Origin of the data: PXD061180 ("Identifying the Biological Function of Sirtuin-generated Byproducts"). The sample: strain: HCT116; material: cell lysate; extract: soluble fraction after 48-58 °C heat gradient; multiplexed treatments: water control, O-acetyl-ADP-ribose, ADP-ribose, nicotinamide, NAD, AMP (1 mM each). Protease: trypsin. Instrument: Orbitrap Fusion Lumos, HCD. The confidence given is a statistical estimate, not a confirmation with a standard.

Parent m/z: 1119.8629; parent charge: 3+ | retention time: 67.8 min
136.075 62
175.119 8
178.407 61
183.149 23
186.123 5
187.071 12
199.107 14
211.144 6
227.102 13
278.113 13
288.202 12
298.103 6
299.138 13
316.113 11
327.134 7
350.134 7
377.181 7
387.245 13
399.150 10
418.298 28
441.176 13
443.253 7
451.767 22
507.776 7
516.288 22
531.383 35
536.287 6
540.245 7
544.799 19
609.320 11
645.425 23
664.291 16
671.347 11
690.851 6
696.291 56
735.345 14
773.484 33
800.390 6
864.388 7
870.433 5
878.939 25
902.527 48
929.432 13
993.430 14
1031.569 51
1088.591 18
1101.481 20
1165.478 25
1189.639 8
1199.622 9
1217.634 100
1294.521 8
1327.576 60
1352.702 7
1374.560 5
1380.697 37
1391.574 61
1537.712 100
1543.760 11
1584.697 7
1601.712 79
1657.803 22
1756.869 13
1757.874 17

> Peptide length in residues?
Its length is 26 residues.

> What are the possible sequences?
(+304.21)-LLNQEEGEYYNVPIPEGDEEGNM(+15.99)ELR (99%)

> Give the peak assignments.
136.075 -> imm Y, 175.119 -> y1, 183.149 -> internal PI-CO, 187.071 -> internal EG, 199.107 -> internal PE-CO, 211.144 -> internal PI, 227.102 -> internal PE, 278.113 -> internal YN, 288.202 -> y2, 298.103 -> internal EEG-H2O, 299.138 -> internal YY-CO, 316.113 -> internal EEG, 327.134 -> internal YY, 350.134 -> internal GEY, 377.181 -> internal YNV, 399.150 -> internal PEGD, 418.298 -> b1, 441.176 -> internal YYN, 531.383 -> b2, 540.245 -> internal YYNV, 645.425 -> b3, 664.291 -> y12-CH4SO++, 671.347 -> y6-CH4SO, 696.291 -> y12++, 735.345 -> y6, 773.484 -> b4, 800.390 -> y7-CH4SO, 864.388 -> y7, 902.527 -> b5, 929.432 -> y8-CH4SO, 993.430 -> y8, 1031.569 -> b6, 1088.591 -> b7, 1101.481 -> y10-CH4SO, 1165.478 -> y10, 1189.639 -> a8, 1199.622 -> b8-H2O, 1217.634 -> b8, 1294.521 -> y11, 1327.576 -> y12-CH4SO, 1352.702 -> a9, 1380.697 -> b9, 1391.574 -> y12, 1537.712 -> y14-CH4SO, 1543.760 -> b10, 1584.697 -> y14-NH3, 1601.712 -> y14, 1657.803 -> b11, 1756.869 -> b12, 1757.874 -> b12 iso1

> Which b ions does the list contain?
b1, b2, b3, b4, b5, b6, b7, b8, b9, b10, b11 and b12.

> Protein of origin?
Protein kinase C alpha type (PRKCA, P17252), residues 277 to 302.

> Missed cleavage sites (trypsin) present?
There are none.

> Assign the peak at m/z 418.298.
m/z 418.298 is b1: the first residue (L), charge 1+.